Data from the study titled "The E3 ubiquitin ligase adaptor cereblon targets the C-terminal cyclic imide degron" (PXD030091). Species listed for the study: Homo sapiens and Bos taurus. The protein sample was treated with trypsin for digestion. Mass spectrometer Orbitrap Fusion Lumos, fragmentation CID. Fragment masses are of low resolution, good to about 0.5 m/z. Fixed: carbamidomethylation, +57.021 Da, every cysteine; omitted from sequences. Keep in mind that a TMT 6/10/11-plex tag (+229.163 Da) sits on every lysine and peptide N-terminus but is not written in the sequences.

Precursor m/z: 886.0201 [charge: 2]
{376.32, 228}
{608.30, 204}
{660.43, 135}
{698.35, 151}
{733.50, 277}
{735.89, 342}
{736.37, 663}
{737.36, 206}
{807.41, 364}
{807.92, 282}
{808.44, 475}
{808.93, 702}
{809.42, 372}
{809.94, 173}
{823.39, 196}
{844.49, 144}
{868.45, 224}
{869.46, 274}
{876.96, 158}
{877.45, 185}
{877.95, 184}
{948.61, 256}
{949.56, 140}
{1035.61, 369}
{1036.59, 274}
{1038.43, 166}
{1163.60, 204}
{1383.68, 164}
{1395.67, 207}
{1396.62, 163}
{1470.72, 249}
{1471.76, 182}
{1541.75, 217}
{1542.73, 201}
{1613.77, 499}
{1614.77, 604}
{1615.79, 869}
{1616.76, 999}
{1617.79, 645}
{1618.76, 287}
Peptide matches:
* ASGYQSSQKK (99%)
Chemical formula: C69[13C]12H134N17[15N]3O23; Calculated mass: 1770.0244 Da; Mass error: +0.7 ppm; Bonds covered: 7 of 9
Peak labels:
- y1, 376.32
- b4, 608.30
- b9^2+, 698.35
- y2, 733.50
- y9^2+, 735.89
- b5, 736.37
- b5 isotope, 737.36
- b6, 823.39
- y3-NH3, 844.49
- precursor-H2O^2+, 876.96
- precursor-NH3^2+, 877.95
- y4, 948.61
- y4 isotope, 949.56
- y5, 1035.61
- y5 isotope, 1036.59
- b8, 1038.43
- y6, 1163.60
- y8, 1383.68
- b9, 1395.67
- b9 isotope, 1396.62
- y9, 1470.72
- y9 isotope, 1471.76